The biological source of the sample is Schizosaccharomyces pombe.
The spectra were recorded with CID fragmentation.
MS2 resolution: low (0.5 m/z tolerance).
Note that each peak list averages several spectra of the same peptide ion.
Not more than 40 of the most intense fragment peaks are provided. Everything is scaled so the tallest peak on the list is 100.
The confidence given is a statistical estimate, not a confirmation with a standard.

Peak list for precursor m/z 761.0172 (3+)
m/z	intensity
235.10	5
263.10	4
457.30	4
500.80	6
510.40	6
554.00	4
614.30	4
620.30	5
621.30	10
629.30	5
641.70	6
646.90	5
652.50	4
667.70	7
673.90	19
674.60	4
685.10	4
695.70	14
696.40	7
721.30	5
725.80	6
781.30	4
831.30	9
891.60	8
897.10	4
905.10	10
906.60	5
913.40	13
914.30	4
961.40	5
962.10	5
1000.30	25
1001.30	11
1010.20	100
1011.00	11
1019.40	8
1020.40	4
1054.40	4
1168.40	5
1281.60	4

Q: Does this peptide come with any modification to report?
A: Yes, as follows: oxidation on M16.

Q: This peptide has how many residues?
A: Its length is 19 residues.

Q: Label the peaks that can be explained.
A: {"621.30": "y5", "913.40": "y7", "457.30": "y7^2+", "1000.30": "y8", "500.80": "y8^2+", "614.30": "y10^2+", "695.70": "y11^2+", "905.10": "y15^2+", "961.40": "y16^2+", "1010.20": "y17^2+", "263.10": "b2", "620.30": "b5", "721.30": "b6", "891.60": "b8", "1054.40": "b9", "1168.40": "b10", "1281.60": "b11", "685.10": "b12^2+", "1019.40": "b17^2+", "235.10": "a2", "831.30": "y14^2+ or b14^2+", "914.30": "y7 isotope", "1001.30": "y8 isotope"}

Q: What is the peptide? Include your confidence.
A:
1. DFPLFTAVYNISYEDM[Oxidation]DPK, probability 99%

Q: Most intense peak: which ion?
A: Peak m/z 1010.20 -> y17^2+: the last 17 residues (PLFTAVYNISYEDMDPK), charge 2+.

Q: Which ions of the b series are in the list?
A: b2, b5, b6, b8, b9, b10, b11, b12 and b17.